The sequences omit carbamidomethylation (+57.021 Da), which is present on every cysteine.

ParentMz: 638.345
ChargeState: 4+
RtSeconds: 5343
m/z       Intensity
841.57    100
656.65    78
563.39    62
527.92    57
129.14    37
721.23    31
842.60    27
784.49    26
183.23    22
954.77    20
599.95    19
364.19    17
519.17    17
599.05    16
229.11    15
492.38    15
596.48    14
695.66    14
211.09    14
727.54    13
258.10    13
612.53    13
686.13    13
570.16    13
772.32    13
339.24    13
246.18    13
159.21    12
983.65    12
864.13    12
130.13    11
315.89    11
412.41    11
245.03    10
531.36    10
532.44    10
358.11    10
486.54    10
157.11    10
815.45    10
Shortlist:
1. GVPIFKPEEAAAAADELGGPVWVVK [90%]
Share of listed intensity explained: 37%
Cleavages seen: 9 of 24
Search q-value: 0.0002
Source protein: Succinate--CoA ligase [ADP-forming] subunit beta (sucC, A0A1S1P7B2)
Location: 22-46
Protein's organism: Methylorubrum extorquens
Precursor neutral mass: 2549.351 Da
Stretches of unproven order: G1-V2, P3-A14, D15-E16, W22-V23, V24-K25
Peak labels:
a2 or y1-H2O	129.14
b2	157.11
Imm-W	159.21
y2	246.18
y5 2+	315.89
y4	531.36
y11 2+	599.95
y5-H2O	612.53
y6	727.54
y7	784.49
y8	841.57
y8 isotope	842.60
y9	954.77

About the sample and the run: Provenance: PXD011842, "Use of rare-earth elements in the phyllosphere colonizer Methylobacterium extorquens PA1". Biological source: Methylorubrum extorquens PA1. Sample conditions: strain: PA1; material: bacterial cells. Proteins were proteolysed with trypsin. The spectra come from Orbitrap Fusion, and fragmentation was by HCD. Fragments were measured at unit resolution, so match them within 0.5 m/z.